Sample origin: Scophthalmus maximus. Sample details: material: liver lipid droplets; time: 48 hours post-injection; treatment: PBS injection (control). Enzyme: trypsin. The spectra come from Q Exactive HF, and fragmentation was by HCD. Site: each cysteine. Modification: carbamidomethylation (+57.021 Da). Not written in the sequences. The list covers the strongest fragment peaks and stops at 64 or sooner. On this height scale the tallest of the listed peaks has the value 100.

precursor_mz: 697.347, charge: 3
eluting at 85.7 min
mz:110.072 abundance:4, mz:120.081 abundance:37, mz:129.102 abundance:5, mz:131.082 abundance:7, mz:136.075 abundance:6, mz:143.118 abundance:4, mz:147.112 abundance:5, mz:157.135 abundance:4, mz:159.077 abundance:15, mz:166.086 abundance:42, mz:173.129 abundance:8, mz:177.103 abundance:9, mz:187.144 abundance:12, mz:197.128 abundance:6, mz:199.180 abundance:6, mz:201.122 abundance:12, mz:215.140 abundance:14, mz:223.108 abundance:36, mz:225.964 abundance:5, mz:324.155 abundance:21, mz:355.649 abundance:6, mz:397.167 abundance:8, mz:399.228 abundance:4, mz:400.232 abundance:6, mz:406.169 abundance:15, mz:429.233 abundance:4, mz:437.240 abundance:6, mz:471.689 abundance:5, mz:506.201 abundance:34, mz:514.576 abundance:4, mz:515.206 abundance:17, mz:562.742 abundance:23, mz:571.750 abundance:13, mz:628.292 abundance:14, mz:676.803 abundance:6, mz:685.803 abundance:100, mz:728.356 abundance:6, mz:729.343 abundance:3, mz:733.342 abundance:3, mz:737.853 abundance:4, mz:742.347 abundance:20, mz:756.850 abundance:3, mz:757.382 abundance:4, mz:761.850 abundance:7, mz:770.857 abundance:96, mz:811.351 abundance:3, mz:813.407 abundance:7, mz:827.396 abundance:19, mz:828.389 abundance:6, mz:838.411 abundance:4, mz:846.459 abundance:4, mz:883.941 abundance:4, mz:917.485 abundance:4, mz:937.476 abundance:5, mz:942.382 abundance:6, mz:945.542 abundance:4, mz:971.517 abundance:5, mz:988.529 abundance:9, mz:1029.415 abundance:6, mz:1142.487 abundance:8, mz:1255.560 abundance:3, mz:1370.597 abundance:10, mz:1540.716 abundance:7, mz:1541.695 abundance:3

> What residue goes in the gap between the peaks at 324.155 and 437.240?
Taking the difference yields 113.085, in agreement with leucine or isoleucine (L/I), residue mass 113.084.

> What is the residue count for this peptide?
19 residues.

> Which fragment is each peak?
mz,ion
166.09,y1 +F
223.11,y2 +G
324.16,y3 +T
437.24,y4 +L
355.65,b6(2+)
406.17,b7(2+) +T
942.38,b8 +M
471.69,b8(2+)
1029.42,b9 +S
515.21,b9(2+)
1142.49,b10 +I
571.75,b10(2+)
1255.56,b11 +L
628.29,b11(2+)
1370.60,b12 +D
685.80,b12(2+)
742.35,b13(2+) +I
1540.72,b14 +G
770.86,b14(2+)
827.40,b15(2+) +L
883.94,b16(2+) +L
397.17,b7-18(2+)
562.74,b10-18(2+)
676.80,b12-18(2+)
733.34,b13-18(2+)
761.85,b14-18(2+)
131.08,internal TG-28
159.08,internal TG
173.13,internal SI-28
187.14,internal LT-28
197.13,internal LT-18
201.12,internal SI
215.14,internal LT
429.23,internal SILD
110.07,immonium H
120.08,immonium F

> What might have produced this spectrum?
  DRDHDATMSILDIGLLTGF (secure, 99%)

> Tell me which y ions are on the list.
y1, y2, y3 and y4.